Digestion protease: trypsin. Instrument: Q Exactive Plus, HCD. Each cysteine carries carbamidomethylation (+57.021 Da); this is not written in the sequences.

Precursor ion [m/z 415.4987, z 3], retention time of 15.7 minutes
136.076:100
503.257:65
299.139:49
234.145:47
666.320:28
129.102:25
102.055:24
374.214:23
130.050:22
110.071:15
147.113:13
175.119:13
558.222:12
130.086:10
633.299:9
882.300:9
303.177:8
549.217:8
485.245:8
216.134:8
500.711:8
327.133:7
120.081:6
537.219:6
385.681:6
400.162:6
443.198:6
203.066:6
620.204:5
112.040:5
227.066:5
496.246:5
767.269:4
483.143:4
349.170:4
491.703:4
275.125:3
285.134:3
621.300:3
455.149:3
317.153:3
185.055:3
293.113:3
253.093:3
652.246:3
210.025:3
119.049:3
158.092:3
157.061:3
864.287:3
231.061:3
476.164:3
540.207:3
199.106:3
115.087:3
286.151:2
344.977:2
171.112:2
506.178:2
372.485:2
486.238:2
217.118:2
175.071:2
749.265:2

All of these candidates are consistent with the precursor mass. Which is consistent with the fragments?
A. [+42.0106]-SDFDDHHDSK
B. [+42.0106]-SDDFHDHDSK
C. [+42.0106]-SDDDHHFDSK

C: [+42.0106]-SDDDHHFDSK. b and y ions that find a matching peak: 8 for A, 9 for B and 12 for C.

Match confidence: 0.99
Explained peaks: a1 102.055, imm H 110.071, imm F 120.081, y1-H2O 129.102, b1 130.050, y1-NH3 130.086, y1 147.113, y2-H2O 216.134, y2-NH3 217.118, b2-H2O 227.066, y2 234.145, y5++ 317.153, y3 349.170, y9+++ 372.485, y6++ 385.681, int HFD 400.162, y7++ 443.198, int DDDH 483.143, y8-H2O++ 491.703, y4 496.246, y8++ 500.711, b8++ 506.178, int DHHF 537.219, y9-H2O++ 549.217, y9++ 558.222, y5 633.299
Probably mixed in: YYEAGAR (2+), giving y1 175.119, y3 303.177, b2 327.133, y4 374.214, y5 503.257, y6 666.320